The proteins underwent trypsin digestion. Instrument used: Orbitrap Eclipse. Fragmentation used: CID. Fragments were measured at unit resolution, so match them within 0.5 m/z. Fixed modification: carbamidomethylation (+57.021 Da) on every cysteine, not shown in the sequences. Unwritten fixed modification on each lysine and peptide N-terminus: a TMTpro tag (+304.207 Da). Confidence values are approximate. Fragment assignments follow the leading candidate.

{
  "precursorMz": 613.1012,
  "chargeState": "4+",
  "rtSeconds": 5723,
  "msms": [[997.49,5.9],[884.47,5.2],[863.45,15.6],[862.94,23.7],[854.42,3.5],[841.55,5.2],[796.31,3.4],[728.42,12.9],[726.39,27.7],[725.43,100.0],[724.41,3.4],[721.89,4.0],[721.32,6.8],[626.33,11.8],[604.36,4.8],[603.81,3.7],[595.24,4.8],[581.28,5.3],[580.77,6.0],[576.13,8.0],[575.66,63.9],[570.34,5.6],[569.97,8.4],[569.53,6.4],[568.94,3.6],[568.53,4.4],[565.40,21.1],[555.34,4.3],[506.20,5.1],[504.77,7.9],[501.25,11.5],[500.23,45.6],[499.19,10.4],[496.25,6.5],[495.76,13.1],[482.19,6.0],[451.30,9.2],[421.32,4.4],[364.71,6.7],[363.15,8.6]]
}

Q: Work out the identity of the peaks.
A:
  451.30 y1 +K
  565.40 y2 +N
  728.42 y3 +Y
  364.71 y3++
  841.55 y4 +L
  421.32 y4++
  721.32 y10++
  862.94 y13++ +PSV
  626.33 b3 +TYG
  725.43 b4 +V
  555.34 b8++
  603.81 b9-H2O++
  726.39 b4 13C

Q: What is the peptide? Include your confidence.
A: TYGVPSVTDTLGILYNK
Chance of being right: 99%

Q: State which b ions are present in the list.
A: b3, b4 and b8.

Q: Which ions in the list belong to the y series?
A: y1, y2, y3, y4, y10 and y13.

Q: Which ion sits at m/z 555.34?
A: m/z 555.34, ion b8++, the first 8 residues (TYGVPSVT), charge 2+.